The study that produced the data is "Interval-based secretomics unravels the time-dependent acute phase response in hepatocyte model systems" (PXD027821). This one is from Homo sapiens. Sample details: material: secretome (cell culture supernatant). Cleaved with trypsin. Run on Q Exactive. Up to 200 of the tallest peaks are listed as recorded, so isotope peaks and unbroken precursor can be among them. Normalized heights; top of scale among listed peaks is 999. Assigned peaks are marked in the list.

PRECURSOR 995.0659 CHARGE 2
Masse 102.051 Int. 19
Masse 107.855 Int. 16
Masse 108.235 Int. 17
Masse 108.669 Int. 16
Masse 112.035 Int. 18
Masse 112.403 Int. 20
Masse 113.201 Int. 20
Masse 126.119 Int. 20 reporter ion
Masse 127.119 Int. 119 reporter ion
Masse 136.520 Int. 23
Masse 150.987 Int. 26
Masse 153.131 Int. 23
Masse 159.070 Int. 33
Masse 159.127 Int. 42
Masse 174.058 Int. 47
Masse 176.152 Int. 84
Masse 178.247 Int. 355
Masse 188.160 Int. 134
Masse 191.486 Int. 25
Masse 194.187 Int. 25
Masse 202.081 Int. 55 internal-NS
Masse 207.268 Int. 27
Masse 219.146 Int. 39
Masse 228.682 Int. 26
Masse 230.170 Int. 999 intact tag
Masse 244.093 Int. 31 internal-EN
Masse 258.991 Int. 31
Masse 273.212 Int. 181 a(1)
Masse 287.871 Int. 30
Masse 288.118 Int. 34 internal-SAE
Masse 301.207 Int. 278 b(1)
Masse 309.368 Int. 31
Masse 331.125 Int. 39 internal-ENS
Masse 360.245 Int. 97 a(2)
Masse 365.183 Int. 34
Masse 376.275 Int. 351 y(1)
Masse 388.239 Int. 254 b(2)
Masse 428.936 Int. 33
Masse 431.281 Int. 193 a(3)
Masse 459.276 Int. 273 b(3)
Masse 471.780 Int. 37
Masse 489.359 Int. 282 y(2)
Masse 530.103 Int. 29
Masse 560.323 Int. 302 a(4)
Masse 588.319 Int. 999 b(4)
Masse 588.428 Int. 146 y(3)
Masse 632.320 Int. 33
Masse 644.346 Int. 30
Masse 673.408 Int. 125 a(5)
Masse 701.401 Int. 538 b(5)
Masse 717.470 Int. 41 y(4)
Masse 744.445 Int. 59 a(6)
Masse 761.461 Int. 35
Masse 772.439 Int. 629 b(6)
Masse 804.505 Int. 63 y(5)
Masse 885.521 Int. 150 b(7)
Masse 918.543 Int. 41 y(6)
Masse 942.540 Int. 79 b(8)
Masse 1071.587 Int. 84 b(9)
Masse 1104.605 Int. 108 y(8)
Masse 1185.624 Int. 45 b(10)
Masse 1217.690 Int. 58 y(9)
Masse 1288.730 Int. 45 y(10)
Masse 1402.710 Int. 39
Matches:
1. (+229.16)-ASAELALGENSEVLK(+229.16) (99%)
Modifications: a TMT 6/10/11-plex tag on the N-terminus and a TMT 6/10/11-plex tag on K15 | Elemental formula: C81[13C]8H151N19[15N]2O29 | Calculated mass: 1988.1196 Da | Bond coverage: 14 of 14 | Protein: Aspartate aminotransferase, mitochondrial (GOT2, P00505) | Protein's organism: Homo sapiens | Measured neutral mass: 1988.117 Da